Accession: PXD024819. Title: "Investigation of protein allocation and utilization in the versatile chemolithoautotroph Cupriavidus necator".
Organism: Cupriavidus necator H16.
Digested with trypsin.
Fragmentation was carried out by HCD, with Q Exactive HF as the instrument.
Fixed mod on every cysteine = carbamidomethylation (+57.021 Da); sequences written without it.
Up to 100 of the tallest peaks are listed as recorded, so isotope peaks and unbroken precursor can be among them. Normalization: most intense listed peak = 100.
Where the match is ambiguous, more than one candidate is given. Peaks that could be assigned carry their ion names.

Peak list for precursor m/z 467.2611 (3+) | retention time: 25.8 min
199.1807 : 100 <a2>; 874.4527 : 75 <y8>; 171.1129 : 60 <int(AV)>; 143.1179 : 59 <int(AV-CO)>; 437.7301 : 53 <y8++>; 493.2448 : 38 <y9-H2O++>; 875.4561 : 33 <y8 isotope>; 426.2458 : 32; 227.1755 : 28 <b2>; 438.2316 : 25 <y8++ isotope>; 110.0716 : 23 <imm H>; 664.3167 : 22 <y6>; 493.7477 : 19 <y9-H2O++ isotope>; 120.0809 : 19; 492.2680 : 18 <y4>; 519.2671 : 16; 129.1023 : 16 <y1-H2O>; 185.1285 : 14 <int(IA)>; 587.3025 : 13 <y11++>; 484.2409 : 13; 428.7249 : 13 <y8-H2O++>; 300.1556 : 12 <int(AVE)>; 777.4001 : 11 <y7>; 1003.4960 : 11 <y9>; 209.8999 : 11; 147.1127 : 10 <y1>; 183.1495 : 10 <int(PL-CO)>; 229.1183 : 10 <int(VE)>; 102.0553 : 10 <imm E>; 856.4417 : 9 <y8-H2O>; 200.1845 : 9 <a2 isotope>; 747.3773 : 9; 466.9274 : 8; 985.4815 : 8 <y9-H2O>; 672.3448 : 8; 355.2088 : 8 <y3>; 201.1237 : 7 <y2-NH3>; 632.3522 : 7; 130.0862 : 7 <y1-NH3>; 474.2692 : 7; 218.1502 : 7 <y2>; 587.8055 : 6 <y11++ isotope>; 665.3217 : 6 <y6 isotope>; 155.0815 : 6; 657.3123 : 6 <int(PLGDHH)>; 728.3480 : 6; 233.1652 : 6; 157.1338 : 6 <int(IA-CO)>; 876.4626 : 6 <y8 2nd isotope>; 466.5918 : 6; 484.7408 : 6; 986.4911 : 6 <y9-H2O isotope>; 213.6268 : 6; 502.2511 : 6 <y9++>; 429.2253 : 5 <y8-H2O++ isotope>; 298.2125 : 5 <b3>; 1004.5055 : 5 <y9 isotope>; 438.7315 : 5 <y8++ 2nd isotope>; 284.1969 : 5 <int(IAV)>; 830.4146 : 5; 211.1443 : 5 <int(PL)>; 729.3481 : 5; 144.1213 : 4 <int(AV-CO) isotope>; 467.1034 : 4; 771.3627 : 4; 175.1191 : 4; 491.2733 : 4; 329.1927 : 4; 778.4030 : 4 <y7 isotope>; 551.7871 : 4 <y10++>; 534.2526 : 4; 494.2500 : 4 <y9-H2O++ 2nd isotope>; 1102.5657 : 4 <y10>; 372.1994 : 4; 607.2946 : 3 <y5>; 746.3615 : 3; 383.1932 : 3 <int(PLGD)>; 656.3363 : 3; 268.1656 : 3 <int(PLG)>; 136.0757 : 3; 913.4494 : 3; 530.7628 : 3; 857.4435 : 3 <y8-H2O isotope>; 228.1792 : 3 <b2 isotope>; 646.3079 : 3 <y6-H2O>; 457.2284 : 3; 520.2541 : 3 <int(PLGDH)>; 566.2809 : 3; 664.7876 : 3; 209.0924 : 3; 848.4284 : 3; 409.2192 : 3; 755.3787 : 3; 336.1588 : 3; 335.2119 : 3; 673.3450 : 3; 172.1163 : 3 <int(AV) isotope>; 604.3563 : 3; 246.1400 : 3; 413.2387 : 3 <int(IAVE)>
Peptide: IIAVEPLGDHHAK
Posterior probability: 99%
Modified residues: none | Mass error: -0.3 ppm | Explained intensity: 77% | Cleavages seen: 11 of 12 | Protein match: DNA-directed RNA polymerase subunit alpha (rpoA, Q0K645) | Position in protein: 10-22